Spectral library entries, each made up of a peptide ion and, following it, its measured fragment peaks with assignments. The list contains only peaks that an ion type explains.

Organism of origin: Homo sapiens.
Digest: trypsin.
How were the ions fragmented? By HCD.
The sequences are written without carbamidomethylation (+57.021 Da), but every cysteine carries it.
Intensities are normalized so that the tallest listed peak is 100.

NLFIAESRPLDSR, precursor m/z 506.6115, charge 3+
<pre>
112.088,2 immonium R-NH3
120.082,20 immonium F
158.093,2 y1-NH3
175.120,11 y1
200.141,59 a2
228.136,14 b2
233.166,11 internal LF-CO
245.127,3 y2-NH3
261.161,5 internal LF
262.153,100 y2
375.205,12 b3
415.730,14 y7++
480.250,2 y8++
515.770,26 y9++
569.308,7 y5-H2O
572.314,31 y10++
587.322,7 y5
645.847,69 y11++
702.386,1 y12++
</pre>
Posterior probability: 0.99

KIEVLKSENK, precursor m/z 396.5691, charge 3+
<pre>
129.102,100 y1-H2O
130.086,15 y1-NH3
147.112,17 y1
215.138,18 internal IE-CO
217.081,3 internal SE
225.158,15 b2-NH3
242.184,4 b2
243.132,22 internal IE
244.130,3 y2-NH3
261.154,32 y2
303.165,3 y5++
342.200,18 internal IEV
354.200,20 b3-NH3
372.186,6 y3-H2O
390.893,13 p-NH3+++
453.271,32 b4-NH3
477.227,38 y4
530.301,5 y9++
588.303,4 y5-NH3
605.319,22 y5
718.403,5 y6
</pre>
Posterior probability: 0.99